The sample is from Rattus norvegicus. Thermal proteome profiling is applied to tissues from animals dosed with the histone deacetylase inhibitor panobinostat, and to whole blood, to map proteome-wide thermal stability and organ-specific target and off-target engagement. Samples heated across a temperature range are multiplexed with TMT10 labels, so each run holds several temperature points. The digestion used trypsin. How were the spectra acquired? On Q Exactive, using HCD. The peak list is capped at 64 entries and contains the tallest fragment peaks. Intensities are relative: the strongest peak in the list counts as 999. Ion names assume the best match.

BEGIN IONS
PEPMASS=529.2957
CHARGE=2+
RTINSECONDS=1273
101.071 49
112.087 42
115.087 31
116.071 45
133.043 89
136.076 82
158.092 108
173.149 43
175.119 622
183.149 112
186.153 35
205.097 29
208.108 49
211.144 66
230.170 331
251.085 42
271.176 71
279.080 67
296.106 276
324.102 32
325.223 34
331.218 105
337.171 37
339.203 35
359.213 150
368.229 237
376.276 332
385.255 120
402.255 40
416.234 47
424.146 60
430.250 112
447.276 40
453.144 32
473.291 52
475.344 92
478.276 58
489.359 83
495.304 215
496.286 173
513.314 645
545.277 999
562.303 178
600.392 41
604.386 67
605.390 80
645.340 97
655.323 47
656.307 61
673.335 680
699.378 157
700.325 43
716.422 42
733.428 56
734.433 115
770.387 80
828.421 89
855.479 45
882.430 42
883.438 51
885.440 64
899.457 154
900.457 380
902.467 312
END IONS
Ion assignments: 175.119 is y(1)+, 385.255 is y(3)+, 513.314 is y(4)+, 699.378 is y(6)+, 359.213 is b(1)+, 430.250 is b(2)+, 545.277 is b(3)+, 673.335 is b(4)+, 770.387 is b(5)+, 158.092 is y(1)-NH3+, 271.176 is y(2)-NH3+, 368.229 is y(3)-NH3+, 495.304 is y(4)-H2O+, 496.286 is y(4)-NH3+, 655.323 is b(4)-H2O+, 656.307 is b(4)-NH3+, 331.218 is a(1)+, 402.255 is a(2)+, 645.340 is a(4)+, 183.149 is internal PL-CO, 211.144 is internal PL, 339.203 is internal QPL, 101.071 is immonium Q, 112.087 is immonium R-NH3, 230.170 is tag ion
Rank 1: [+229.1629]-EADQPLR, probability 99%
Monoisotopic mass: 1056.5767 Da; Backbone bonds with an ion: 6 of 6; Neutral mass: 1056.577 Da; Order not shown by the fragments: none